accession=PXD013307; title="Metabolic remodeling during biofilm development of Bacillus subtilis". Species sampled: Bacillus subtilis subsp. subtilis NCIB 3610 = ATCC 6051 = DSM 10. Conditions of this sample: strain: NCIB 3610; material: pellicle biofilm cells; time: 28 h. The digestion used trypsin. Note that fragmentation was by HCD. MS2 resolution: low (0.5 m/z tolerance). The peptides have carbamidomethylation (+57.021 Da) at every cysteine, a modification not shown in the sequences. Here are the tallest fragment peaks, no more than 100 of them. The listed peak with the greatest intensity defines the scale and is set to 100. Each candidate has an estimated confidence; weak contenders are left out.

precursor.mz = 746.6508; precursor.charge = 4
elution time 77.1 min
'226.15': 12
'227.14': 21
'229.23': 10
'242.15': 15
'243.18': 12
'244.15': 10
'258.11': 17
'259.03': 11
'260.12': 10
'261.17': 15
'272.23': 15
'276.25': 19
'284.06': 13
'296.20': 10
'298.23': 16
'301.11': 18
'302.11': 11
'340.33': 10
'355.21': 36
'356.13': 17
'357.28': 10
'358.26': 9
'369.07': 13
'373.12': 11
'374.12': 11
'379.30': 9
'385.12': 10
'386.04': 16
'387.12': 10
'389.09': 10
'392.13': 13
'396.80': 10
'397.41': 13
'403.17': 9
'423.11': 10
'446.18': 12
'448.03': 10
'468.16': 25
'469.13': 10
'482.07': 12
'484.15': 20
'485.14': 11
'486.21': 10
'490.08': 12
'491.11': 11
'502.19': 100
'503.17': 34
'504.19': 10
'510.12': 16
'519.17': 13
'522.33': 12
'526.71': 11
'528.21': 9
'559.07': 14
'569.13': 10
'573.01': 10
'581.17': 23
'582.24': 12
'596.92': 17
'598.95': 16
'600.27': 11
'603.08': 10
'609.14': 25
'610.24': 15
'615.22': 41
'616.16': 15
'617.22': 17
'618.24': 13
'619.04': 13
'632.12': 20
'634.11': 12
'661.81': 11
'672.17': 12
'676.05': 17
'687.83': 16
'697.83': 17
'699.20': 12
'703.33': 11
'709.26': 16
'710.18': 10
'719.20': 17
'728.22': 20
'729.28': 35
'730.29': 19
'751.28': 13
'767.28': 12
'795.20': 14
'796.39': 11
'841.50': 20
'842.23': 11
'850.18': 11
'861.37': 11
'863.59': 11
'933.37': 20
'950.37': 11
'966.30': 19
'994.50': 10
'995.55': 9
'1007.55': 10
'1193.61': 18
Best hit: ILQLLQTASAGEDMLIGQMELLLPEEK, probability 90%
Calculated monoisotopic mass: 2982.5657 Da | Share of listed intensity explained: 24% | Cleavages seen: 10 of 26 | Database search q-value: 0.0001 | Source protein: Dimodular nonribosomal peptide synthase (dhbF, P45745) | Residues: 415-441 | Protein's organism: Bacillus subtilis
Interpreted peaks:
y2: 276.25
y4: 502.19
y5: 615.22
y6: 728.22
y7: 841.50
b2: 227.14
b3: 355.21
b4: 468.16
b6: 709.26
b19²⁺: 1007.55
b4 M+1: 469.13
y4 M+1: 503.17
y5 M+1: 616.16